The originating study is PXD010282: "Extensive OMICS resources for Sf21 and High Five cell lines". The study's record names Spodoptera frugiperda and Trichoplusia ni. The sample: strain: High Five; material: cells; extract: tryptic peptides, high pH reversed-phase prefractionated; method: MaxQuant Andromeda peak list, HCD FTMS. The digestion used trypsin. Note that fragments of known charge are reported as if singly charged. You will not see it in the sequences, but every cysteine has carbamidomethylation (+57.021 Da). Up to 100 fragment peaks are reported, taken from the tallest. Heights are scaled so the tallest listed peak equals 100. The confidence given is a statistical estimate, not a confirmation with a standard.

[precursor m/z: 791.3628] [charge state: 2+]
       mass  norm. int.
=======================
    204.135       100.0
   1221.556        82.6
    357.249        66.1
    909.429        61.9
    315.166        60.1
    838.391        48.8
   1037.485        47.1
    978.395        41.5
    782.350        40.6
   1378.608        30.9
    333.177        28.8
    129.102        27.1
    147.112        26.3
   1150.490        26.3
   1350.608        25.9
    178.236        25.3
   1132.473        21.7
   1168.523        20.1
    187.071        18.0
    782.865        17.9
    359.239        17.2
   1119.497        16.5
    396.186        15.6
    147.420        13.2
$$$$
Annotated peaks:
147.112	y(1) +K
204.135	y(2) +G
333.177	y(3) +E
838.391	y(8)
909.429	y(9) +A
1037.485	y(10) +Q
1168.523	y(11) +M
187.071	b(2) +EG
978.395	b(9)
1150.490	b(11) +AT
1378.608	b(13) +VE
129.102	y(1)-H2O
315.166	y(3)-H2O
396.186	b(4)-H2O
1132.473	b(11)-H2O
782.350	parent-H2O++
Possible sequences:
1. EGLNMQAPDATVEGK with a sodium ion in place of a proton (+21.982 Da); the site is not settled - highly likely